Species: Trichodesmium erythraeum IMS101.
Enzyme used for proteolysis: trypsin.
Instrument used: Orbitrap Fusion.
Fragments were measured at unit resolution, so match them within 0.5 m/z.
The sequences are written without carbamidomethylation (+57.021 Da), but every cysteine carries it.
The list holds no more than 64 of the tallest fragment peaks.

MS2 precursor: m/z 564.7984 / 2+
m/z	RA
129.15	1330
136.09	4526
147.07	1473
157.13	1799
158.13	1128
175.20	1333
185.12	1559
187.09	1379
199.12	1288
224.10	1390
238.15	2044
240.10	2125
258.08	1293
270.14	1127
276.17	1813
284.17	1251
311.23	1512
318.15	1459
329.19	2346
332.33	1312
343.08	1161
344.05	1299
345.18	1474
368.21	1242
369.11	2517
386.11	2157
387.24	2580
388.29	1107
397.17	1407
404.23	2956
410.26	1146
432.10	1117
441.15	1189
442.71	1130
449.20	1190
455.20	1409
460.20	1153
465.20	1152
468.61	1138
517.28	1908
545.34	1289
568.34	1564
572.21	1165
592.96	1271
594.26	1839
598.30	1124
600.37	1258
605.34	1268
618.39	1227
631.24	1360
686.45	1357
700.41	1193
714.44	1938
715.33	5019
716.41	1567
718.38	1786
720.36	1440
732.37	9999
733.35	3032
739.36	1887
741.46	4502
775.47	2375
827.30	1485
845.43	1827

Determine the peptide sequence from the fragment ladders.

Precursor neutral mass is 1127.582 Da (m/z 564.7984, charge state 2+).

y ladder, starting at 19.018 for water plus a proton, read from the C-terminus:
y1 147.07: +128.05 = K/Q
y2 276.17: +129.10 = E
y3 404.23: +128.06 = K/Q
y4 517.28: +113.05 = L/I
y5 618.39: +101.11 = T
y6 732.37: +113.98 = N
y7 845.43: +113.06 = L/I
From the last y ion to the whole peptide (MH+): 283.16 = a gap that may be P + W (this step gives no order)

b series from the N-terminal end, starting value H+ (1.007):
b? 284.17: +283.16 = a gap that may be P + W (this step gives no order)
b? 397.17: +113.00 = L/I

Sequence with mass gaps: [283.16 Da]LNTL(K/Q)E(K/Q). I and L are not distinguished.

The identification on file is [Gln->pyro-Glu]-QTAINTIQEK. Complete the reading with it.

283.16: [Gln->pyro-Glu]-QTA, 283.117 by calculation
Calculated mass 1127.582 Da; observed 1127.582 Da.

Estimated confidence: high, 99%
Peaks accounted for: 147.07 -> y1; 276.17 -> y2; 404.23 -> y3; 517.28 -> y4; 618.39 -> y5; 732.37 -> y6; 845.43 -> y7; 284.17 -> b3; 397.17 -> b4; 258.08 -> y2-H2O; 715.33 -> y6-NH3; 594.26 -> b6-H2O; 185.12 -> a2; 716.41 -> y6-NH3 M+1; 733.35 -> y6 M+1